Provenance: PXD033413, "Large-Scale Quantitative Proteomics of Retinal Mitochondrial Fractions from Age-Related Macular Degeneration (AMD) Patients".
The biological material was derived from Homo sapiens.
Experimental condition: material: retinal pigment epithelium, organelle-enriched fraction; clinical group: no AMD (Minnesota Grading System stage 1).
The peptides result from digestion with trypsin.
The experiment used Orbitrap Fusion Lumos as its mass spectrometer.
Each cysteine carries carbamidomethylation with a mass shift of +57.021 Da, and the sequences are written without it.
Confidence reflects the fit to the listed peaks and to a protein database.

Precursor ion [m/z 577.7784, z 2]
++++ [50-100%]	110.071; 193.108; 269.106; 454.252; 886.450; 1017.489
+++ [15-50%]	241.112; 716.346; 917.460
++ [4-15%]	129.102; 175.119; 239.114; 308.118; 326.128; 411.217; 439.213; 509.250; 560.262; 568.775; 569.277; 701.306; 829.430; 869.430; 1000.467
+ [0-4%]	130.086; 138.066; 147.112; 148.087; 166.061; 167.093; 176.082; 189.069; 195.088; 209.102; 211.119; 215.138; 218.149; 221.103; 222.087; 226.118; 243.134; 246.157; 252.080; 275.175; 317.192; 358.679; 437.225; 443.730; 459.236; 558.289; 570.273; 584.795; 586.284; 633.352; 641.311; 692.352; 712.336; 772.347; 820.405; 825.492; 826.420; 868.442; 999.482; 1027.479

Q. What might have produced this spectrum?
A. HMGLFDHAAR, 99%

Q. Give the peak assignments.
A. 110.071 is H immonium, 175.119 is y1, 189.069 is internal-MG, 209.102 is internal-HA, 241.112 is a2, 246.157 is y2, 269.106 is b2, 308.118 is b3-H2O, 317.192 is y3, 326.128 is b3, 358.679 is y6^2, 411.217 is a4, 437.225 is y4-NH3, 439.213 is b4, 443.730 is y8^2, 454.252 is y4, 509.250 is y9^2, 558.289 is a5, 568.775 is precursor-H2O^2, 569.277 is y5, 586.284 is b5, 701.306 is b6, 716.346 is y6, 829.430 is y7, 868.442 is y8-H2O, 869.430 is y8-NH3, 886.450 is y8, 999.482 is y9-H2O, 1000.467 is y9-NH3, 1017.489 is y9

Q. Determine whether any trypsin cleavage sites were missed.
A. It has none.

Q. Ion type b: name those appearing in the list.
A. b2, b3, b4, b5 and b6.